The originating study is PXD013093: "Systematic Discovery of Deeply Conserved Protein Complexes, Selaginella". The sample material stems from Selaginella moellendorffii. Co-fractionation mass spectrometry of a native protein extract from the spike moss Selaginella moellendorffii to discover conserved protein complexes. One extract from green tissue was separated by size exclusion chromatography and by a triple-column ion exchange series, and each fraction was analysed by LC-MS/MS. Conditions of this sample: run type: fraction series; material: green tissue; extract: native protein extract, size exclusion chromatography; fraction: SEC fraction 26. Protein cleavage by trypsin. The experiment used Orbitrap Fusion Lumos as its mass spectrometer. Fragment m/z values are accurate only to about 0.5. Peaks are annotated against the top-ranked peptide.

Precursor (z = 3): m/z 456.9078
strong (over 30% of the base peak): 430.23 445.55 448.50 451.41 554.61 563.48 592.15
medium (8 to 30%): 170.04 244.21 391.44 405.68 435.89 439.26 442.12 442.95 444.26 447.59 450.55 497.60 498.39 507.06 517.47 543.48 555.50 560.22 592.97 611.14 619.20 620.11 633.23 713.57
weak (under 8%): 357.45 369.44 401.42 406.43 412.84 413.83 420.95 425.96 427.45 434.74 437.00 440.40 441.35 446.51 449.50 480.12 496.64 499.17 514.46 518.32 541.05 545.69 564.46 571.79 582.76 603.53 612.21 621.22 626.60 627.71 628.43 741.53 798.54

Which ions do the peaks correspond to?
543.48 y5, 369.44 y7²⁺, 442.95 y8²⁺, 592.15 y11²⁺, 448.50 b8-H2O²⁺, 244.21 y2 or b2, 507.06 y9²⁺ or b9²⁺, 554.61 b10-H2O²⁺ or y10-H2O²⁺, 563.48 y10²⁺ or b10²⁺

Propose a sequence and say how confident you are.
WGIQM[+15.9949]GHSVLPK
Est. probability: 95%

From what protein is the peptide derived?
NADP-dependent oxidoreductase domain-containing protein (SELMODRAFT_441624, D8RLG7), residues 254 to 265 (shared; other genes: 2).

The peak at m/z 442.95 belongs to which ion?
The peak at m/z 442.95 belongs to y8²⁺, i.e. the last 8 residues (MGHSVLPK), charge 2+.